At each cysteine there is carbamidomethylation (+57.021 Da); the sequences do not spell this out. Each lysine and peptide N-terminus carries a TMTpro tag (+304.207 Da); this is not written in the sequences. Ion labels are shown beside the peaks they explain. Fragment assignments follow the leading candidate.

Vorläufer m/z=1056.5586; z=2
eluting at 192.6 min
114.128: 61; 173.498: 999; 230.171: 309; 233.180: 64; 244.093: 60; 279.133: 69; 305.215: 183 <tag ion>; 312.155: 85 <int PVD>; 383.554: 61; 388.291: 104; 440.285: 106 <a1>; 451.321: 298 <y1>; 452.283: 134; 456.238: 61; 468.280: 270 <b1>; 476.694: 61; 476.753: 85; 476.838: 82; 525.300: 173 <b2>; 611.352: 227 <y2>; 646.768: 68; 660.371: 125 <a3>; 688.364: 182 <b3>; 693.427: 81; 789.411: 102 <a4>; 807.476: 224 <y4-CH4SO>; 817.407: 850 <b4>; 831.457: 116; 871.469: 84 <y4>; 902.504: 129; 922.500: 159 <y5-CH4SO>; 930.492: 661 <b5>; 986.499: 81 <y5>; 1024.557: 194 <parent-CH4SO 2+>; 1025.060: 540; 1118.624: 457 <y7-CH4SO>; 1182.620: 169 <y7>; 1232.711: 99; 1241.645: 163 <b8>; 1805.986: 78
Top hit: YGYEIPVDM[+15.9949]LCK (firm)
Theoretical neutral mass: 2111.0928 Da | Explained intensity: 60% | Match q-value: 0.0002 | Source protein: Proteasome subunit alpha type-6 (Psma6, Q9QUM9) | Species: Mus musculus | Order taken from the database: P6-V7, M9-L10

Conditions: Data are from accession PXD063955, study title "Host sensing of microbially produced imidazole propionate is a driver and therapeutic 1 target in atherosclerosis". The sample material stems from Mus musculus. Digestion protease: trypsin. Instrument used: Orbitrap Fusion. Fragmentation used: HCD.